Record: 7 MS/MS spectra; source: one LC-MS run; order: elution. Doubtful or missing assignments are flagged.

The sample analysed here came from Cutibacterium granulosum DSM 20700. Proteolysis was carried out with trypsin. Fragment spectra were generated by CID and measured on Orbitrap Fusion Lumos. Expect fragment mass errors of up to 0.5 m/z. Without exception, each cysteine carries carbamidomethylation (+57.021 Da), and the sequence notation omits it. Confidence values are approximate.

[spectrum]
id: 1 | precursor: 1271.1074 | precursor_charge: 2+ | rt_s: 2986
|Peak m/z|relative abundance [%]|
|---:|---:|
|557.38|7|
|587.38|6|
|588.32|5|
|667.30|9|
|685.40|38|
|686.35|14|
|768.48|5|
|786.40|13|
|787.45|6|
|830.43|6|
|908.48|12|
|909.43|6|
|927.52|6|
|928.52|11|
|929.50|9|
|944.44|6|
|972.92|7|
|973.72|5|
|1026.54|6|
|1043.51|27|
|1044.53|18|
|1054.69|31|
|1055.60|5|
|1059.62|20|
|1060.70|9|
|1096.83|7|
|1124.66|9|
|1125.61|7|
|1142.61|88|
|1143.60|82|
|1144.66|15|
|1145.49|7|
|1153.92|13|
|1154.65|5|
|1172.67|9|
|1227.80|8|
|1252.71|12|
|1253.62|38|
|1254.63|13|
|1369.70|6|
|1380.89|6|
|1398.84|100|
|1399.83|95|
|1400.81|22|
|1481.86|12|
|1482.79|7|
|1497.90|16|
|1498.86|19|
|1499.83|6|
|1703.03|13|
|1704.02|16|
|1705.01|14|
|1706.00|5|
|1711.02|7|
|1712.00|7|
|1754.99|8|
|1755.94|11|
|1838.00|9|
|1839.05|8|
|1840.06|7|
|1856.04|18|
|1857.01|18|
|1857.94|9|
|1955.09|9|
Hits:
1. YAHSGAGGENVVPELSWTPGPEGTK selected as M+1 - confident, 98%
Calculated mass: 2539.1979 Da; Bond coverage: 10 of 24; Observed mass: 2540.200 Da (M+1 peak); Order not fixed by the main ion series: Y1-A2, H3-A6, G7-E9, P13-E14, S16-W17, P19-K25
Fragment matches: y7 685.40, y8 786.40, y10 1059.62, y11 1172.67, y13 1398.84, y14 1497.90, y16 1711.02, y23^2 1153.92, b6 587.38, b9 830.43, b10 944.44, b11 1043.51, b12 1142.61, b15 1481.86, b17 1754.99, b18 1856.04, b18^2 928.52, y8-H2O 768.48, y11-H2O 1154.65, y13-H2O 1380.89, b10-NH3 927.52, b11-NH3 1026.54, b12-H2O 1124.66, b18-H2O 1838.00, y7 13C 686.35, y8 13C 787.45, b11 13C 1044.53, y10 13C 1060.70, y13 13C 1399.83, b15 13C 1482.79, y16 13C 1712.00, b18 13C 1857.01

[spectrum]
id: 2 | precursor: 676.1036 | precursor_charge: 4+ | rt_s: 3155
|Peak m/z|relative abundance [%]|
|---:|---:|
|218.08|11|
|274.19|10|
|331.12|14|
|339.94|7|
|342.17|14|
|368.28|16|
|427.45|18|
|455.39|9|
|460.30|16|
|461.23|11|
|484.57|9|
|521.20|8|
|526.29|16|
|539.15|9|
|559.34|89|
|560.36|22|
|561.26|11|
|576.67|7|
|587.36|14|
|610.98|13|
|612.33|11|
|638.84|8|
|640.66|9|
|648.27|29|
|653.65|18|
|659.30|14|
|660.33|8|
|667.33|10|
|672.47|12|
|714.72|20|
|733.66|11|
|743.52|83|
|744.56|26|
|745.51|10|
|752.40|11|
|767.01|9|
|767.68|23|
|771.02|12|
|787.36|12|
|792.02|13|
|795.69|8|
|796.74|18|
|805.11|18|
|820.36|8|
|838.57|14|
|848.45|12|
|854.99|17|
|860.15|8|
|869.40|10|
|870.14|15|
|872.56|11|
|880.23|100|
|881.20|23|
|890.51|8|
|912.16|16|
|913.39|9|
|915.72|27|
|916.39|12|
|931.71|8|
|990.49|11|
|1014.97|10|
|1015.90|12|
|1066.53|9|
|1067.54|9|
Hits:
1. KGGDEGDPIVTAHPESPAAQAIVELAK selected as M+1 - confident, 99%
Calculated mass: 2699.3766 Da; Bond coverage: 12 of 26; Observed mass: 2700.385 Da (M+1 peak); Order not fixed by the main ion series: K1-D7, P8-I9, V10-A12, H13-E15, S16-A18, A26-K27
Fragment matches: y2 218.08, y3 331.12, y4 460.30, y5 559.34, y6 672.47, y7 743.52, y15^3 521.20, b7 659.30, b9 869.40, b15^2 752.40, b18^2 880.23, b19^2 915.72, b21^2 1014.97, y5 13C 560.36, y7 13C 744.56

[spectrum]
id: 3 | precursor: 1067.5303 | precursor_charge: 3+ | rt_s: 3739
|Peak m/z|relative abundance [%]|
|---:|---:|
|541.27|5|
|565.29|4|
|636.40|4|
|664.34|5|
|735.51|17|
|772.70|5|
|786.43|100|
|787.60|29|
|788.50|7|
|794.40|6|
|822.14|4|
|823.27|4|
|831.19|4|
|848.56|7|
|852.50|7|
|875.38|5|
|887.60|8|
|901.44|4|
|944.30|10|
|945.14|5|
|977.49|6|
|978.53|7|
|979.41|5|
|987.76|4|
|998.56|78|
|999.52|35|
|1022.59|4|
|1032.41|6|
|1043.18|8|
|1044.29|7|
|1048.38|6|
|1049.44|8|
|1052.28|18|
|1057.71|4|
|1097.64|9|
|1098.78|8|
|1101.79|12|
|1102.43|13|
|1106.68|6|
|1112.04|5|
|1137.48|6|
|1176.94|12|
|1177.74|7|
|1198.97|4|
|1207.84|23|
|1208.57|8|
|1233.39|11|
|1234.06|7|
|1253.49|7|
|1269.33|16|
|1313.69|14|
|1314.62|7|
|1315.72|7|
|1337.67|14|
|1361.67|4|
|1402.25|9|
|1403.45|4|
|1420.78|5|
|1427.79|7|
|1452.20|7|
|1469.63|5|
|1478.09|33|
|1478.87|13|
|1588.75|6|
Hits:
1. VGAAVEHALEESWGHSLLSEVPDPAKEDAR selected as M+1 - confident, 99%
Calculated mass: 3198.5582 Da; Bond coverage: 14 of 29; Observed mass: 3199.569 Da (M+1 peak); Order not fixed by the main ion series: V1-H7, S12-S16, P24-D28, A29-R30
Fragment matches: y7 786.43, y8 901.44, y9 998.56, y10 1097.64, y12 1313.69, y20^2 1112.04, y21^2 1176.94, y22^2 1233.39, b7 664.34, b8 735.51, b9 848.56, b10 977.49, b11 1106.68, b16^2 831.19, b17^2 887.60, b18^2 944.30, b19^2 987.76, b20^2 1052.28, b21^2 1101.79, b23^2 1207.84, b28^2 1478.09, y11-H2O 1208.57, b13-H2O 1361.67, a7 636.40, y9 13C 999.52, y10 13C 1098.78, y12 13C 1314.62

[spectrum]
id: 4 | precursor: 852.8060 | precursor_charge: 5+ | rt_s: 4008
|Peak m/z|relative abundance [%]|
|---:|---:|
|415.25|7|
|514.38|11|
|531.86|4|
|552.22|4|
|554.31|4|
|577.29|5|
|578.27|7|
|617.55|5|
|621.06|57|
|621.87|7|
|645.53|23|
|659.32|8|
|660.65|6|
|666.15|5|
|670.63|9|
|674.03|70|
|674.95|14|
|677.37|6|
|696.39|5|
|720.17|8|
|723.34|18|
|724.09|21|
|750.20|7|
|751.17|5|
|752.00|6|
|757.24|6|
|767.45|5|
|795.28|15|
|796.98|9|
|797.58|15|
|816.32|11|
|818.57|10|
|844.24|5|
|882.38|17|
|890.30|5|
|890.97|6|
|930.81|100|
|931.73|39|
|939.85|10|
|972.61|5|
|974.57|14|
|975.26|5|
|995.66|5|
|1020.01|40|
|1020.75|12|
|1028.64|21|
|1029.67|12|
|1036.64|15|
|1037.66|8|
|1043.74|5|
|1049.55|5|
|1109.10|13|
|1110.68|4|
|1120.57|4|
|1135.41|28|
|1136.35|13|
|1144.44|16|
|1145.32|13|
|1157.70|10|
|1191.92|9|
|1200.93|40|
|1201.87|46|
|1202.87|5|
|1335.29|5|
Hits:
1. IAPGAHFTMGGLWVN[+0.9840]YDHMSTIPGLFVGGEASNNYHGANR - possible, 45%
2. IAPGAHFTMGGLWVNYDHMSTIPGLFVGGEASNNYHGANR selected as M+1 - unlikely, 25%
3. IAPGAHFTMGGLWVNYDHMSTIPGLFVGGEASN[+0.9840]NYHGANR - unlikely, 10%
4. IAPGAHFTMGGLWVNYDHMSTIPGLFVGGEASNN[+0.9840]YHGANR - unlikely, 10%
5. anything else - unlikely, 10%
Observed mass: 4258.994 Da
Fragment matches (top candidate): y5 554.31, y10^2 552.22, y12^2 645.53, y13^2 674.03, y14^2 723.34, y15^2 796.98, y18^2 930.81, y27^3 974.57, y28^3 1036.64, b8 795.28, b12^2 577.29, b13^2 670.63, b21^2 1144.44, b22^2 1200.93, y20-H2O^2 1028.64, a8 767.45

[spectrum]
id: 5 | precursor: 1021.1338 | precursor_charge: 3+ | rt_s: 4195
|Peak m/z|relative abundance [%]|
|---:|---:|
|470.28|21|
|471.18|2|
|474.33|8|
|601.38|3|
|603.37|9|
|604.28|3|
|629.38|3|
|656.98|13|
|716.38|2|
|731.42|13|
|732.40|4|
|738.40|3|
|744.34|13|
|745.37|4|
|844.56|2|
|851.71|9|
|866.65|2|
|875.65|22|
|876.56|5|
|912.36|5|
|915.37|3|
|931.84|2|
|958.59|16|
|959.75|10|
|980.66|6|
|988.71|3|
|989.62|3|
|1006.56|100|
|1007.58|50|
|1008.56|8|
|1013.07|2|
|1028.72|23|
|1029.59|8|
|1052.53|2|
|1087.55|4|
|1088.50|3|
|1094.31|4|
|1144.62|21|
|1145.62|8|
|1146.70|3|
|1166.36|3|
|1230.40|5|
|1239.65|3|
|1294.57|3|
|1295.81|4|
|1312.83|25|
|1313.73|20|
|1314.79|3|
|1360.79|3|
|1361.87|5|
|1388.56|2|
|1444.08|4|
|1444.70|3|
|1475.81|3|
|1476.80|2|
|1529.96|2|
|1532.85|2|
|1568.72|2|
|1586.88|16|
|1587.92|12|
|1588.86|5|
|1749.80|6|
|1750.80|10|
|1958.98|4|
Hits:
1. RPVYLDMMPPCN[+0.9840]GGCPAGENIQEWLR - probable, 95%
Calculated mass: 3060.3714 Da; Bond coverage: 16 of 25; Observed mass: 3060.380 Da; Order not fixed by the main ion series: R1-L5, P10-C11, G14-C15, P16-A17, W24-R26
Fragment matches: y3 474.33, y4 603.37, y5 731.42, y6 844.56, y7 958.59, y8 1087.55, y9 1144.62, y11 1312.83, y11^2 656.98, y13 1529.96, y14 1586.88, y15^2 851.71, y17 1958.98, y18^2 1028.72, y19^2 1094.31, b5 629.38, b6 744.34, b8 1006.56, b11 1360.79, b12 1475.81, b12^2 738.40, b13 1532.85, b15 1749.80, b19^2 1052.53, b21^2 1166.36, b22^2 1230.40, b23^2 1294.57, b15^2 or b7 875.65, y4 13C 604.28, y5 13C 732.40, b6 13C 745.37, b8 13C 1007.58, y8 13C 1088.50, y9 13C 1145.62, y11 13C 1313.73, b12 13C 1476.80, y14 13C 1587.92

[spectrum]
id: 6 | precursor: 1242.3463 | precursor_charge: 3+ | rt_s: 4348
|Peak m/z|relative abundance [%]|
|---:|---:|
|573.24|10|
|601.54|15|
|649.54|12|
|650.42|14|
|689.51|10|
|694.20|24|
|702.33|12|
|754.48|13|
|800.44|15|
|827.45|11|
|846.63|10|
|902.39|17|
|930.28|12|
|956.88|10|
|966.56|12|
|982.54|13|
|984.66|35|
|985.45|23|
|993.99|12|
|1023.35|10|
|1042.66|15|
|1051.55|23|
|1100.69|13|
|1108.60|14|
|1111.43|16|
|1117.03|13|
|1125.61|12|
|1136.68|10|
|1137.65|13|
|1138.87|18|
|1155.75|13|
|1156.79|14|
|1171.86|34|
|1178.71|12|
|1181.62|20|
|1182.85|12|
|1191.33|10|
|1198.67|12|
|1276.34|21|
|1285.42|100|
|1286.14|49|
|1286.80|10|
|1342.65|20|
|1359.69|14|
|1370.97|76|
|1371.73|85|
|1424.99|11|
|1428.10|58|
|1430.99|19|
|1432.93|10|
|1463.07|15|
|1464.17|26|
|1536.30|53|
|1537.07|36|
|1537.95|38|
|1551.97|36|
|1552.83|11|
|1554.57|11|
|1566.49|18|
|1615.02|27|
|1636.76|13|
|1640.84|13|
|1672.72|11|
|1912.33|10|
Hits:
1. LVVGQGVM[+15.9949]AIGNPLGLSGSVTTGVISALNRPVTTSGER selected as M+1 - possible, 45%
2. LVVGQGVM[+15.9949]AIGN[+0.9840]PLGLSGSVTTGVISALNRPVTTSGER - unlikely, 25%
3. LVVGQGVM[+15.9949]AIGNPLGLSGSVTTGVISALN[+0.9840]RPVTTSGER - unlikely, 20%
Observed mass: 3724.017 Da (M+1 peak)
Fragment matches (top candidate): y6 650.42, y8 846.63, y18^2 930.28, y20^2 1023.35, y21^2 1051.55, y26^2 1285.42, y27^2 1342.65, y28^2 1370.97, y30^2 1463.07, y31^2 1536.30, b8 800.44, b12 1155.75, b32^2 1537.95, y21-H2O^2 1042.66, y26-H2O^2 1276.34, b10-H2O 966.56, b12-H2O 1137.65, b30-H2O^2 1430.99

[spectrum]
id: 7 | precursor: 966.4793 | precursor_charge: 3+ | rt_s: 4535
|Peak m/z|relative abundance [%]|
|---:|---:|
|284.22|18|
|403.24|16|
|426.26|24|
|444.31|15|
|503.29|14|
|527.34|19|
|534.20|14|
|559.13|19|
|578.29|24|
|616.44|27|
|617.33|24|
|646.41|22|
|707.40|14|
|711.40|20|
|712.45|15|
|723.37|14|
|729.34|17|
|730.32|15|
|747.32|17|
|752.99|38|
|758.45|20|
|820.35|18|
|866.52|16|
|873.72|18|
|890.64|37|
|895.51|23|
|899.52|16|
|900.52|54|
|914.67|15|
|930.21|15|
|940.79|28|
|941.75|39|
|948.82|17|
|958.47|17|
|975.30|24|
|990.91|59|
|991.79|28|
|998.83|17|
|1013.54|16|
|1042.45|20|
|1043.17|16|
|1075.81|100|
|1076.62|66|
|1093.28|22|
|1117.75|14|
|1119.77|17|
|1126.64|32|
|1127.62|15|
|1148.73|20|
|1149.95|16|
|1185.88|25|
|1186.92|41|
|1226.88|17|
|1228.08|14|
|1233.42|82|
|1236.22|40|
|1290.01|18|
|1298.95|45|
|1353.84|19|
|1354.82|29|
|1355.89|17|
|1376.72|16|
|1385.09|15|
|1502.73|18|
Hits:
1. DSVMNSIGIVTYLN[+0.9840]DVIGHHN[+0.9840]GDLVGR - likely, 75%
2. anything else - unlikely, 25%
Observed mass: 2896.416 Da
Fragment matches: y4 444.31, y5 559.13, y6 616.44, y9^2 503.29, y14^2 752.99, y16^2 890.64, y17^2 941.75, y18^2 990.91, y23^2 1233.42, y24^2 1298.95, b7 747.32, b11 1117.75, b20^3 723.37, y4-H2O 426.26, b3-H2O 284.22, b7-H2O 729.34, b9-H2O or y25^3 899.52